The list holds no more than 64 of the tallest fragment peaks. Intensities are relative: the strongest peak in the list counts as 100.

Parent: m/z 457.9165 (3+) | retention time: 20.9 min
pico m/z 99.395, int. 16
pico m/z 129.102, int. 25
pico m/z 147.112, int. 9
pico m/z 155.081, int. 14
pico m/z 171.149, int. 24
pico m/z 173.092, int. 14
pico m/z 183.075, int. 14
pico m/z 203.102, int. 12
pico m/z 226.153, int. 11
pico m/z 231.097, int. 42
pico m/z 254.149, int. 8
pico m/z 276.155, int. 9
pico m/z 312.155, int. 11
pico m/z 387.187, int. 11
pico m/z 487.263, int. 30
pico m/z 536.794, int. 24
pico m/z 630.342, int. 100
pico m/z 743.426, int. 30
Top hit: EAVVTEIPKEEK
Assignment confidence: very strong
Chemical formula: C60H102N14O22
Theoretical neutral mass: 1370.7293 Da
Precursor error: -1.2 ppm
Peptide ends: one end was not made by the enzyme
Residues the ladder does not order: E1-V3, T5-E6, P8-K9
Fragment ions: 129.102 y1-H2O, 147.112 y1, 173.092 a2, 183.075 b2-H2O, 203.102 y3++, 226.153 int. PK, 231.097 int. TE, 276.155 y2, 387.187 y3-H2O, 487.263 y8++, 536.794 y9++, 630.342 y5, 743.426 y6

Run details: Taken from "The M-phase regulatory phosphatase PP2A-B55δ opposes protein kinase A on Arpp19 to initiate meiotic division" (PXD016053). Taxon: Xenopus laevis. The protease here was trypsin. Instrument = Q Exactive Plus.